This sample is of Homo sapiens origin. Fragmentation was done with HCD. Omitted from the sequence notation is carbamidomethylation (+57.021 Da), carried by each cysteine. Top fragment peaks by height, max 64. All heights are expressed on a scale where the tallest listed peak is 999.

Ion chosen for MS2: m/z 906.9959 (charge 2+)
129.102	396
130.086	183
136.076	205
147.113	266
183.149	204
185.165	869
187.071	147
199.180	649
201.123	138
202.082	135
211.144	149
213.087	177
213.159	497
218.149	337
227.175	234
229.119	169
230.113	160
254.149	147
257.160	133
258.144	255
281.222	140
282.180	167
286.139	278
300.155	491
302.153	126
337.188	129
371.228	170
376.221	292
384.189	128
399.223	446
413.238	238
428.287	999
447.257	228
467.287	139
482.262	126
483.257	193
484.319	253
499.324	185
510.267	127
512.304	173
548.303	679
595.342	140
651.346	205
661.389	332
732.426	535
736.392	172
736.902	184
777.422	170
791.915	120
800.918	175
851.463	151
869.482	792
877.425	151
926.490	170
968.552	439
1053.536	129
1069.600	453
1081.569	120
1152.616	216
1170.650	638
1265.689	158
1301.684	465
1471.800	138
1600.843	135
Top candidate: IVEGLMTTVHAITATQK, probability 99%
Calculated monoisotopic mass: 1811.9815 Da | Backbone bonds with an ion: 14 of 16 | From protein: Glyceraldehyde-3-phosphate dehydrogenase (GAPDH, P04406) | Stretches of unproven order: I1-V2, T15-Q16
Fragment matches: 129.102: y1-H2O, 130.086: y1-NH3, 147.113: y1, 185.165: a2, 187.071: int(EG), 201.123: int(TV), 213.159: b2, 229.119: int(VE), 230.113: int(TQ), 257.160: y2-H2O, 258.144: y2-NH3, 286.139: int(VEG), 300.155: int(EGL), 302.153: int(GLM), 371.228: a4, 376.221: y3, 399.223: b4, 447.257: y4, 512.304: b5, 548.303: y5, 651.346: y12++, 661.389: y6, 732.426: y7, 736.392: y14++, 791.915: y15-H2O++, 800.918: y15++, 851.463: y8-H2O, 869.482: y8, 926.490: b9-H2O, 968.552: y9, 1069.600: y10, 1081.569: b10, 1152.616: b11, 1170.650: y11, 1265.689: b12, 1301.684: y12, 1471.800: y14, 1600.843: y15